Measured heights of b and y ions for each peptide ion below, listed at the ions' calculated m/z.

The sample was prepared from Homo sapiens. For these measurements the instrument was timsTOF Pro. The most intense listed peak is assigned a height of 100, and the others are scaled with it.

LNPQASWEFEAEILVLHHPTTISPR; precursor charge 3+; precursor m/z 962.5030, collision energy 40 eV
[359.204, 33.64] <y3>
[454.751, 48.07] <y8++>
[524.283, 50.00] <b5>
[573.336, 21.15] <y5>
[611.315, 63.96] <b6>
[674.383, 79.35] <y6>
[742.441, 47.12] <y13++>
[771.436, 42.80] <y7>
[797.394, 39.89] <b7>
[907.002, 40.38] <y16++>
[908.495, 28.37] <y8>
[926.437, 4.33] <b8>
[980.536, 31.74] <y17++>
[1045.057, 55.76] <y18++>
[1045.554, 100.00] <y9>
[1073.505, 20.68] <b9>
[1106.563, 40.38] <b19++>
[1138.097, 45.68] <y19++>
[1158.638, 35.11] <y10>
[1181.613, 38.94] <y20++>
[1207.611, 59.62] <b21++>
[1217.132, 32.20] <y21++>
[1257.706, 19.23] <y11>
[1329.687, 19.23] <y23++>

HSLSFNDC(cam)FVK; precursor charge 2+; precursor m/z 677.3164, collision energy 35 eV
[393.250, 50.00] <y3>
[553.280, 86.77] <y4>
[668.307, 100.00] <y5>
[686.326, 26.95] <b6>
[782.350, 46.07] <y6>
[801.353, 35.30] <b7>
[929.419, 34.81] <y7>
[961.383, 20.09] <b8>
[1016.451, 32.84] <y8>
[1108.452, 27.93] <b9>
[1129.535, 53.91] <y9>
[1207.520, 29.42] <b10>
[1216.567, 28.93] <y10>

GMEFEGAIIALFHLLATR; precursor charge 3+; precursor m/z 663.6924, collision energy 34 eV
[276.167, 67.48] <y2>
[429.253, 79.35] <y7++>
[485.795, 80.18] <y8++>
[573.372, 36.50] <y5>
[577.856, 60.30] <y10++>
[594.223, 44.43] <b5>
[634.398, 77.78] <y11++>
[698.427, 100.00] <y13++>
[710.431, 65.09] <y6>
[762.948, 60.30] <y14++>
[857.499, 62.70] <y7>
[970.583, 43.65] <y8>
[1041.620, 71.44] <y9>
[1154.704, 7.14] <y10>
[1338.826, 33.33] <y12>
[1395.847, 40.48] <y13>

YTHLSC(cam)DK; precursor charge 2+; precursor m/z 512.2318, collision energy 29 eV
[265.118, 81.74] <b2>
[402.177, 38.70] <b3>
[422.170, 56.20] <y3>
[509.202, 100.00] <y4>
[622.286, 63.53] <y5>
[759.345, 27.00] <y6>
[860.393, 55.47] <y7>
[877.351, 51.81] <b7>

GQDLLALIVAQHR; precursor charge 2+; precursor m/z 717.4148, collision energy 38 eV
[610.342, 100.00] <y5>
[723.426, 41.63] <y6>
[836.510, 70.80] <y7>
[907.547, 35.40] <y8>
[923.556, 70.80] <b9>
[1020.631, 83.25] <y9>

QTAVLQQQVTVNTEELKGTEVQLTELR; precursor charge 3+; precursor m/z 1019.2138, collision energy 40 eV
[301.151, 33.64] <b3>
[513.303, 46.44] <b5>
[518.293, 36.50] <y4>
[631.377, 36.96] <y5>
[641.362, 18.96] <b6>
[758.422, 36.96] <y13++>
[769.420, 51.66] <b7>
[930.489, 30.81] <y16++>
[980.023, 48.80] <y17++>
[996.547, 48.34] <b9>
[1030.547, 50.73] <y18++>
[1145.616, 17.07] <y10>
[1208.140, 19.91] <y21++>
[1272.169, 24.17] <y22++>
[1328.711, 100.00] <y23++>
[1378.245, 63.53] <y24++>
[1386.795, 24.17] <y12>

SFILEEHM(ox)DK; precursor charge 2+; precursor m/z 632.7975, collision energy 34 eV
[235.108, 41.06] <b2>
[409.175, 39.62] <y3>
[546.234, 34.79] <y4>
[590.318, 19.32] <b5>
[675.277, 33.33] <y5>
[804.319, 34.30] <y6>
[856.420, 14.98] <b7>
[917.403, 100.00] <y7>
[1003.455, 37.21] <b8>
[1030.487, 30.91] <y8>
[1118.482, 33.81] <b9>

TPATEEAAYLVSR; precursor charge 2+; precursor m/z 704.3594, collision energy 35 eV
[270.145, 43.65] <b3>
[361.219, 27.08] <y3>
[371.193, 72.36] <b4>
[474.303, 39.23] <y4>
[629.278, 37.01] <b6>
[637.367, 98.34] <y5>
[700.315, 66.85] <b7>
[708.404, 77.88] <y6>
[771.352, 34.25] <b8>
[779.441, 100.00] <y7>
[908.484, 75.68] <y8>
[934.415, 4.97] <b9>
[1037.526, 43.09] <y9>
[1138.574, 28.17] <y10>
[1209.611, 22.66] <y11>

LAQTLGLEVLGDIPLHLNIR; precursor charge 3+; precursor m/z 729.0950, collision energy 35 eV
[313.187, 27.47] <b3>
[402.246, 39.01] <y3>
[414.235, 45.04] <b4>
[431.767, 76.90] <y7++>
[488.309, 58.25] <y8++>
[515.330, 32.42] <y4>
[527.319, 24.17] <b5>
[574.333, 68.70] <y10++>
[630.875, 46.70] <y11++>
[652.389, 36.82] <y5>
[680.409, 80.22] <y12++>
[744.930, 54.93] <y13++>
[765.473, 80.22] <y6>
[801.472, 54.93] <y14++>
[826.467, 26.93] <b8>
[829.983, 67.04] <y15++>
[862.526, 100.00] <y7>
[886.525, 69.24] <y16++>
[925.535, 29.13] <b9>
[937.049, 48.34] <y17++>
[975.610, 38.45] <y8>
[1090.637, 26.93] <y9>
[1147.658, 40.65] <y10>
[1260.742, 37.92] <y11>

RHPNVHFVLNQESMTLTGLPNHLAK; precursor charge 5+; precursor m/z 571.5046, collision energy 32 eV
[331.234, 95.41] <y3>
[340.198, 45.75] <y6++>
[371.199, 67.97] <b6++>
[444.733, 88.87] <b7++>
[468.293, 28.10] <y4>
[494.267, 64.70] <b8++>
[505.263, 45.09] <b4>
[550.809, 50.34] <b9++>
[582.336, 69.92] <y5>
[604.331, 100.00] <b5>
[607.831, 80.37] <b10++>
[679.389, 87.60] <y6>
[741.390, 62.11] <b6>
[779.897, 88.87] <b13++>
[792.473, 61.43] <y7>
[849.494, 39.21] <y8>
[888.459, 35.94] <b7>
[950.542, 52.93] <y9>
[987.527, 39.87] <b8>
[1164.674, 64.06] <y11>

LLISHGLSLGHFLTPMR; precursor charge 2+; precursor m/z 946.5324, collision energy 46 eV
[227.175, 48.97] <b2>
[403.212, 39.18] <y3>
[504.260, 41.75] <y4>
[564.350, 49.49] <b5>
[617.344, 35.06] <y5>
[621.372, 43.82] <b6>
[734.456, 66.50] <b7>
[764.412, 19.07] <y6>
[901.471, 19.07] <y7>
[958.493, 100.00] <y8>
[991.594, 23.19] <b10>
[1071.577, 5.15] <y9>
[1128.652, 41.75] <b11>
[1158.609, 32.98] <y10>
[1271.693, 40.72] <y11>
[1328.714, 68.02] <y12>
[1465.773, 9.80] <y13>

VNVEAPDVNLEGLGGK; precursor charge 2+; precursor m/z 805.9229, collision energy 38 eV
[214.119, 10.10] <b2>
[261.156, 9.20] <y3>
[313.187, 17.57] <b3>
[374.240, 4.46] <y4>
[431.261, 18.24] <y5>
[442.230, 30.27] <b4>
[513.267, 16.46] <b5>
[560.304, 25.22] <y6>
[610.320, 6.41] <b6>
[673.388, 12.21] <y7>
[725.346, 9.15] <b7>
[787.431, 25.27] <y8>
[824.415, 4.35] <b8>
[886.499, 12.49] <y9>
[938.458, 2.90] <b9>
[1001.526, 6.13] <y10>
[1051.542, 4.52] <b10>
[1098.579, 100.00] <y11>
[1169.616, 29.57] <y12>
[1180.584, 1.84] <b11>
[1237.606, 0.61] <b12>
[1298.659, 20.52] <y13>
[1350.690, 2.01] <b13>
[1397.727, 7.47] <y14>
[1407.711, 7.03] <b14>
[1511.770, 3.85] <y15>

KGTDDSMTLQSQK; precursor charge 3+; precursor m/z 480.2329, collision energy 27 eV
[362.203, 55.27] <y3>
[368.153, 89.99] <b7++>
[402.198, 100.00] <b4>
[490.262, 92.33] <y4>
[517.225, 48.24] <b5>
[603.346, 90.58] <y5>
[604.257, 87.06] <b6>
[704.394, 75.29] <y6>
[735.298, 63.53] <b7>
[835.434, 41.19] <y7>
[836.345, 94.14] <b8>

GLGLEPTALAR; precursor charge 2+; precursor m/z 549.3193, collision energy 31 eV
[228.134, 41.09] <b3>
[341.218, 36.82] <b4>
[359.240, 36.82] <y3>
[430.277, 38.38] <y4>
[531.325, 38.38] <y5>
[628.378, 100.00] <y6>
[739.398, 27.51] <b8>
[757.420, 61.23] <y7>
[870.504, 35.67] <y8>
[927.526, 41.09] <y9>